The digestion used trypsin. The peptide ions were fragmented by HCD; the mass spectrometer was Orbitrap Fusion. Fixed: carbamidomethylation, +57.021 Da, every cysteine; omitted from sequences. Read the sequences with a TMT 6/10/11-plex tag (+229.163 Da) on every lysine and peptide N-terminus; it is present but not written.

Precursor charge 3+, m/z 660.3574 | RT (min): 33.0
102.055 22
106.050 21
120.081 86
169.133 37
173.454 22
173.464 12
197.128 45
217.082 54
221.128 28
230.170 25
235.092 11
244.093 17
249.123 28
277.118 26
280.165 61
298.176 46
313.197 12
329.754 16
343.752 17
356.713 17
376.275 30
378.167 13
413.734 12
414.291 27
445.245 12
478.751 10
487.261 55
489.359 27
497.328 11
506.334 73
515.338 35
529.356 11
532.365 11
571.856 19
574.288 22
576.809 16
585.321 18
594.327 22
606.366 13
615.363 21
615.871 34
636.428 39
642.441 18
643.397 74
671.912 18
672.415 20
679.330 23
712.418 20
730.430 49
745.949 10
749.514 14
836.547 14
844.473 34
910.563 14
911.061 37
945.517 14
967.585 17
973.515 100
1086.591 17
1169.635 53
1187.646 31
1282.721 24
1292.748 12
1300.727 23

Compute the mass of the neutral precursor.
1978.050 Da, where the mass equals 3 times (m/z − 1.00728).

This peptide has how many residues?
16 residues in total.

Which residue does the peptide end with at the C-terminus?
Serine (S).

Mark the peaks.
106.050,y1 +S
235.092,y2 +E
679.330,y6
414.291,b2 +LA
515.338,b3 +T
643.397,b4 +Q
730.430,b5 +S
844.473,b6 +N
973.515,b7 +E
1086.591,b8 +I
1187.646,b9 +T
1300.727,b10 +I
217.082,y2-18
497.328,b3-18
712.418,b5-18
1169.635,b9-18
1282.721,b10-18
945.517,a7
280.165,internal PVT-18
298.176,internal PVT
378.167,internal TFE
445.245,internal PVTF
574.288,internal PVTFE
102.055,Imm-E
120.081,Imm-F
230.170,intact tag

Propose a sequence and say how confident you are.
LATQSNEITIPVTFES
Chance of being right: 0.99

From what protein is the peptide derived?
Heat shock protein beta-1 (HSPB1, P04792), residues 172 to 187.

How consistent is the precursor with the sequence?
The calculated m/z is 660.3560, so the error is +2.1 ppm.

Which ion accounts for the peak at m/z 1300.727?
m/z 1300.727 is b10: the first 10 residues (LATQSNEITI), charge 1+.